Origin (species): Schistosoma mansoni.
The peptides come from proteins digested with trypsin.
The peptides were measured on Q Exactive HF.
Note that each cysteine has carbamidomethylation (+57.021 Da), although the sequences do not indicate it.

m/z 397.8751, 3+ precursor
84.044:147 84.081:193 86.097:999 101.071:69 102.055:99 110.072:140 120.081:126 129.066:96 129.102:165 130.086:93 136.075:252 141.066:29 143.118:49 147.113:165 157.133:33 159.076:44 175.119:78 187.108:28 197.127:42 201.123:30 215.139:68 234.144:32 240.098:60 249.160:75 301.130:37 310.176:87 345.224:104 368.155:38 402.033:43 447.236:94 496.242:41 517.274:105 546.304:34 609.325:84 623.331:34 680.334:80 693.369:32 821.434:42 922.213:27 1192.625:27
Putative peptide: IEQQFVHYK (99%)
Chemical formula: C56H82N14O15; Theoretical neutral mass: 1190.6084 Da; Intensity explained: 71%; Neutral mass: 1190.603 Da; Stretches of unproven order: I1-Q3
Fragment annotation:
147.113  y1
310.176  y2
447.236  y3
546.304  y4
693.369  y5
821.434  y6
129.102  y1-H2O
130.086  y1-NH3
215.139  a2
301.130  int. HY
84.044  immonium E-H2O
84.081  immonium K-NH3
86.097  immonium L/I
101.071  immonium Q
102.055  immonium E
110.072  immonium H
120.081  immonium F
136.075  immonium Y